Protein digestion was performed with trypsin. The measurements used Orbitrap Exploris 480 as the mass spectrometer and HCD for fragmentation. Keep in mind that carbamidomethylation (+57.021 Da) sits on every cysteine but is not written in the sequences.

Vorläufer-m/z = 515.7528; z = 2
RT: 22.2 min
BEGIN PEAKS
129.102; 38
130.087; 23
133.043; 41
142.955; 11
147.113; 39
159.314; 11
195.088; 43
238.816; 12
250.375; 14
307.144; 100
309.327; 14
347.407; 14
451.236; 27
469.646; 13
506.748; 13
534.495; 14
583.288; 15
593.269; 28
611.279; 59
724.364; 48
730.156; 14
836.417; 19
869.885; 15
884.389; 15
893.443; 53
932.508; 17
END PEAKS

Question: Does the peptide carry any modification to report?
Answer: No, nothing to report.

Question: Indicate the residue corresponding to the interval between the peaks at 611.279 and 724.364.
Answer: Measured gap 113.085 versus residue mass 113.084: a match to leucine or isoleucine (L/I).

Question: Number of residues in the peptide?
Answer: 9 amino acid residues.

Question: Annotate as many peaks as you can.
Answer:
129.102 → y1-H2O
130.087 → y1-NH3
133.043 → imm C(cam)
147.113 → y1
195.088 → b2
307.144 → y2
506.748 → precursor-H2O++
583.288 → a6
593.269 → b6-H2O
611.279 → b6
724.364 → b7
836.417 → y7
884.389 → b8
893.443 → y8

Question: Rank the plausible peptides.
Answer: HGTESVLCK
Estimated probability: 99%

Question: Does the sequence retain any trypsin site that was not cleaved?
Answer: The peptide contains none.

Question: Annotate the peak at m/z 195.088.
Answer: Peak m/z 195.088 -> b2: the first 2 residues (HG), charge 1+.

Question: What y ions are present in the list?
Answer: y1, y2, y7 and y8.

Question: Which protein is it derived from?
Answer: Uncharacterized protein LOC113504566 (LOC113504566, A0A7E5WRE3), residues 1019 to 1027.